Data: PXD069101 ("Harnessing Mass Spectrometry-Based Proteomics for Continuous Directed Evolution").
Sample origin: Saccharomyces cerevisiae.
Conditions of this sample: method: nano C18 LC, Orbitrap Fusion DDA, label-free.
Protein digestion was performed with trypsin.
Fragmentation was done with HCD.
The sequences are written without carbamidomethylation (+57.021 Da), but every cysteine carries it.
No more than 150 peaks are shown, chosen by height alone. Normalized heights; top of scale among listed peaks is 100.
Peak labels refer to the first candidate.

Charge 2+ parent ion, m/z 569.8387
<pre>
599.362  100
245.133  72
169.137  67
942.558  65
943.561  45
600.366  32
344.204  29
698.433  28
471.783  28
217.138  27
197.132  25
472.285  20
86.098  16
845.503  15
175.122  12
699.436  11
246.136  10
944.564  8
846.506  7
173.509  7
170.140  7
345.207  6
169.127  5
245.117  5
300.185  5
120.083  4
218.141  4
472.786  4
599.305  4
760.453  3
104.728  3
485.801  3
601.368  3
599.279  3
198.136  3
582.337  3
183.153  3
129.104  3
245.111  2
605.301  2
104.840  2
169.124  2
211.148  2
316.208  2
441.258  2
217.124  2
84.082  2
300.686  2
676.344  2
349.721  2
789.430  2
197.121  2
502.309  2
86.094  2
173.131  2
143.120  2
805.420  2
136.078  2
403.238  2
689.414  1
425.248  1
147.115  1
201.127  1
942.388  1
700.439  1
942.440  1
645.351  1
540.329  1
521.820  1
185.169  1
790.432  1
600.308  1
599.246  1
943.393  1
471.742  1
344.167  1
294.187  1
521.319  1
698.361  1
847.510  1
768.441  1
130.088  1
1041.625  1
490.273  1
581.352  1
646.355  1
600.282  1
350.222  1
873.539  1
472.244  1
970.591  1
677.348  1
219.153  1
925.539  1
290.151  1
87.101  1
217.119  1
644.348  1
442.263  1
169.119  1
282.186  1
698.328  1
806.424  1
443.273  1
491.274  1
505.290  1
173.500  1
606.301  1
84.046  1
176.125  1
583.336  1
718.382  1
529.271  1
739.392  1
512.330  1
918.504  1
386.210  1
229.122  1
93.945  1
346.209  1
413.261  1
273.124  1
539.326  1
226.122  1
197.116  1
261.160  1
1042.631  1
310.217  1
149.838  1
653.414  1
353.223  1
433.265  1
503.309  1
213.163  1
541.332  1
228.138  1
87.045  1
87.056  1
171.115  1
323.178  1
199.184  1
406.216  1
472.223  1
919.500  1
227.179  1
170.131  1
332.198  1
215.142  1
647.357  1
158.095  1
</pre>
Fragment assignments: 175.122 (y(1) +R) | 290.151 (y(2) +D) | 403.238 (y(3) +L) | 502.309 (y(4) +V) | 599.362 (y(5) +P) | 300.185 (y(5)^2+) | 698.433 (y(6) +V) | 349.721 (y(6)^2+) | 845.503 (y(7) +F) | 942.558 (y(8) +P) | 471.783 (y(8)^2+) | 1041.625 (y(9) +V) | 521.319 (y(9)^2+) | 197.132 (b(2) +PV) | 294.187 (b(3) +P) | 441.258 (b(4) +F) | 540.329 (b(5) +V) | 158.095 (y(1)-NH3) | 273.124 (y(2)-NH3) | 386.210 (y(3)-NH3) | 581.352 (y(5)-H2O) | 582.337 (y(5)-NH3) | 925.539 (y(8)-NH3) | 169.137 (a(2)) | 413.261 (a(4)) | 512.330 (a(5)) | 185.169 (internal-VL-CO) | 201.127 (internal-LD-CO) | 213.163 (internal-VL) | 217.138 (internal-PF-CO) | 229.122 (internal-LD) | 245.133 (internal-PF) | 310.217 (internal-PVL) | 344.204 (internal-VPF) | 425.248 (internal-PVLD) | 443.273 (internal-VPFV) | 653.414 (internal-PFVPVL) | 86.098 (imm L/I) | 120.083 (imm F) | 87.101 (imm L/I iso1) | 170.140 (a(2) iso1) | 176.125 (y(1) iso1) | 198.136 (b(2) iso1) | 218.141 (internal-PF-CO iso1) | 246.136 (internal-PF iso1) | 300.686 (y(5)^2+ iso1) | 345.207 (internal-VPF iso1) | 346.209 (internal-VPF iso2) | 350.222 (y(6)^2+ iso1) | 442.263 (b(4) iso1) | 472.285 (y(8)^2+ iso1) | 472.786 (y(8)^2+ iso2) | 503.309 (y(4) iso1) | 521.820 (y(9)^2+ iso1) | 541.332 (b(5) iso1) | 583.336 (y(5)-NH3 iso1) | 600.366 (y(5) iso1) | 601.368 (y(5) iso2) | 699.436 (y(6) iso1) | 700.439 (y(6) iso2) | 846.506 (y(7) iso1) | 847.510 (y(7) iso2) | 943.561 (y(8) iso1) | 944.564 (y(8) iso2) | 1042.631 (y(9) iso1)
Putative peptide: PVPFVPVLDR
Match probability: 0.99
PTMs: none
Chemical formula: C55H87N13O13
Error: +7.2 ppm
Matched intensity: 86%
Bonds covered: 9 of 9
Species: Saccharomyces cerevisiae
Stretches of unproven order: none